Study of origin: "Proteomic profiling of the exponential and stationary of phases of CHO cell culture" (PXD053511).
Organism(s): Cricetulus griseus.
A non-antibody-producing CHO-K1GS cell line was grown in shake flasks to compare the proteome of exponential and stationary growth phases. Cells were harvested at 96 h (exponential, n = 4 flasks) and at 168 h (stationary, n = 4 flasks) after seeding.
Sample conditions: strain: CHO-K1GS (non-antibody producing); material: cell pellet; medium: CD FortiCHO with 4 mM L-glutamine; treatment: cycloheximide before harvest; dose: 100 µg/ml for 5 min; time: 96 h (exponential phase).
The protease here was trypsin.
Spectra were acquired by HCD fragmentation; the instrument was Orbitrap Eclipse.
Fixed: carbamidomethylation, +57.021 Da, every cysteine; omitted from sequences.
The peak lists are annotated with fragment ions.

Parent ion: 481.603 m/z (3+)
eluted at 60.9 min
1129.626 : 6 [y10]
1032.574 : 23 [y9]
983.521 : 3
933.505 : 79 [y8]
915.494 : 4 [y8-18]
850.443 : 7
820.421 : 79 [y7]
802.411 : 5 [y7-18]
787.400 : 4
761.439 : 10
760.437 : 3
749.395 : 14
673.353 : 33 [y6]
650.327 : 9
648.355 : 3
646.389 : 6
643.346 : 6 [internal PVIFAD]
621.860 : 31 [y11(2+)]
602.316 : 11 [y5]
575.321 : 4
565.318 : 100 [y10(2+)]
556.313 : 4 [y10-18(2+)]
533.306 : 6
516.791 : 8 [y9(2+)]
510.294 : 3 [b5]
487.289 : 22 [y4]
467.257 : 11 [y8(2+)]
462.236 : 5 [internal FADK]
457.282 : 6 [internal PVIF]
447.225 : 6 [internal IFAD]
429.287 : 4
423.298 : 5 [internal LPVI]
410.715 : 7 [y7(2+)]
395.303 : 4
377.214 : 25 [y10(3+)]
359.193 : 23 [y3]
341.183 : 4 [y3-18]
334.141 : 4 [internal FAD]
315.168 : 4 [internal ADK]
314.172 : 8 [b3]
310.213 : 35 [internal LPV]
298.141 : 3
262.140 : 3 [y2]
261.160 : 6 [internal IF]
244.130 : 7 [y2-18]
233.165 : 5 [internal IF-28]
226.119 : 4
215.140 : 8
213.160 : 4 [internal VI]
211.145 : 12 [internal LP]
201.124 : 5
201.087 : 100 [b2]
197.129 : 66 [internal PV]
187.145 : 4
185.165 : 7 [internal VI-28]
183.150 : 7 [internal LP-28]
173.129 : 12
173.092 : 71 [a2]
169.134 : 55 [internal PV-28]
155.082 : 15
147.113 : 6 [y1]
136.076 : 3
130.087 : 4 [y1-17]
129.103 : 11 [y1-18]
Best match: AELPVIFADKPDK
Probability: 99%
Competing matches: none in contention
PTMs: none | Molecular formula: C67H107N15O20 | Calculated mass: 1441.7817 Da | Order not shown by the fragments: A1-E2